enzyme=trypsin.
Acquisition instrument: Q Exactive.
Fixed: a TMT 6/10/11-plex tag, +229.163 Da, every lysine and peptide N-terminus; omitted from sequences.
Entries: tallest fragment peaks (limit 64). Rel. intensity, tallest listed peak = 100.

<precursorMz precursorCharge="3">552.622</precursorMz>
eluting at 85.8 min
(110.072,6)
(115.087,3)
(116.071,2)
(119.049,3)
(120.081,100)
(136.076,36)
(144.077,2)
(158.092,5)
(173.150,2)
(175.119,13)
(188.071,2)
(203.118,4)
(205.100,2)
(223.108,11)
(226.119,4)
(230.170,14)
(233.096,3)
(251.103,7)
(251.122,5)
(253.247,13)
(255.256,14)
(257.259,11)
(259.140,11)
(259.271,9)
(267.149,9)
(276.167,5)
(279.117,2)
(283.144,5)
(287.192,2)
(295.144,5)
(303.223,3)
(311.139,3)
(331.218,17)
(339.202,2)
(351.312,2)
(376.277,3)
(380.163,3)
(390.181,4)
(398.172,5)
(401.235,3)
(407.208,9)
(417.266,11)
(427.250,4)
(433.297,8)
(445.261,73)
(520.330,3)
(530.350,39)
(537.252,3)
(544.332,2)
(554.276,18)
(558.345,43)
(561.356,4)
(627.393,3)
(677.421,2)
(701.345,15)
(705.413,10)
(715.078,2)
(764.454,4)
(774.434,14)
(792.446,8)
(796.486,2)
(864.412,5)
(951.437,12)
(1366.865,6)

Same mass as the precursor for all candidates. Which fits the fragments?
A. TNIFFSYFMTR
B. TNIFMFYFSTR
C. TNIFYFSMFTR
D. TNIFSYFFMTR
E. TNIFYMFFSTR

Answer: D (TNIFSYFFMTR). Matched b and y ions: 9 for A, 7 for B, 8 for C, 12 for D and 7 for E.

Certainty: 99%
Marked peaks: {"imm F": 120.08, "imm Y": 136.08, "y1-NH3+": 158.09, "y1+": 175.12, "int MT-CO": 205.10, "int SY-CO": 223.11, "tag ion": 230.17, "int MT": 233.10, "int SY": 251.10, "int FM-CO": 251.12, "y2-NH3+": 259.14, "int FF-CO": 267.15, "y2+": 276.17, "int FM": 279.12, "int YF-CO": 283.14, "int FF": 295.14, "a1+": 303.22, "int YF": 311.14, "b1+": 331.22, "int FMT": 380.16, "y3-NH3+": 390.18, "int FSY": 398.17, "y3+": 407.21, "a2+": 417.27, "b2-H2O+": 427.25, "b2+": 445.26, "a3+": 530.35, "y4-NH3+": 537.25, "y4+": 554.28, "b3+": 558.35, "a4+": 677.42, "y5+": 701.35, "b4+": 705.41, "a5+": 764.45, "b5-H2O+": 774.43, "b5+": 792.45, "y6+": 864.41, "y7+": 951.44}